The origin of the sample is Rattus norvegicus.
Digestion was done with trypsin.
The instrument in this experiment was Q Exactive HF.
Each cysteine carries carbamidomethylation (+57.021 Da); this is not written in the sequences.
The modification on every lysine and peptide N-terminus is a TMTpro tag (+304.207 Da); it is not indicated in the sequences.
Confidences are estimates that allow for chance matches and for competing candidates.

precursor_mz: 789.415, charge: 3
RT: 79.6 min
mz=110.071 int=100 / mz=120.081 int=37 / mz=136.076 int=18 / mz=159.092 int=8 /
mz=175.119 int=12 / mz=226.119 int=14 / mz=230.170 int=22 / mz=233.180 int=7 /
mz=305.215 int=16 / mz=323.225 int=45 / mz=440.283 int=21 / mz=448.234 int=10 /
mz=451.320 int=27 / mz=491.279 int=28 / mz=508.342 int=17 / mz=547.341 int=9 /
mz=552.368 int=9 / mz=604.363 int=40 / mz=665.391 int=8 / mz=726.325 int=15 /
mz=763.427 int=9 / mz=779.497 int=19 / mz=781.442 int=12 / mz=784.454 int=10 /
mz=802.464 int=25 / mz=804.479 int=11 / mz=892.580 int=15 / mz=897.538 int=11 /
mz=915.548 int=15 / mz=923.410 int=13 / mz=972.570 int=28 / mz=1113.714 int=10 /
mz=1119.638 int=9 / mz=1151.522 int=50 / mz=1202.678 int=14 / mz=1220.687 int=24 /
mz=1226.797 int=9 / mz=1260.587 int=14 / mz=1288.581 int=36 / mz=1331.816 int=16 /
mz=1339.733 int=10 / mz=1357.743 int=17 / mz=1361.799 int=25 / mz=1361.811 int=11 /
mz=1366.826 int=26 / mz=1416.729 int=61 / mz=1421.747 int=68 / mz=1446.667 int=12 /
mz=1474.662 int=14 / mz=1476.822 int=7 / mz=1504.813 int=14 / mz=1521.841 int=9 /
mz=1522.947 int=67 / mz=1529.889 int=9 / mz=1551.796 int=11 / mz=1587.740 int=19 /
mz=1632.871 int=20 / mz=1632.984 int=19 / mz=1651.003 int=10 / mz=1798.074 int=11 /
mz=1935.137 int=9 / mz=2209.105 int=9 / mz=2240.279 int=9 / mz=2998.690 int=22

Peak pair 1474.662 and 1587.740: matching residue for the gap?
The spacing comes out at 113.078. That corresponds to leucine or isoleucine (L/I), residue mass 113.084.

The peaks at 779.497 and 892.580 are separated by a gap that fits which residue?
The observed gap, 113.083, agrees with the residue mass of leucine or isoleucine (L/I), 113.084.

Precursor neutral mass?
Mass (neutral) 2365.223 Da, computed as (m/z − 1.00728) × 3.

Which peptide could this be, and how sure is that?
CEAEELDHWLLNTK
Confidence in the match: high, 99%

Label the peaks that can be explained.
Imm-H (110.071), Imm-W (159.092), cleaved tag (305.215), y1 (451.320), y2 (552.368), y4 (779.497), y5 (892.580), b5 (923.410), b7 (1151.522), a8 (1260.587), b8 (1288.581), a9 (1446.667), b9 (1474.662), b10 (1587.740)

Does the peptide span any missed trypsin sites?
Zero missed sites.

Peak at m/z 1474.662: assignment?
The signal at m/z 1474.662 is annotated b9: the first 9 residues (CEAEELDHW), charge 1+.

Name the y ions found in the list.
y1, y2, y4 and y5.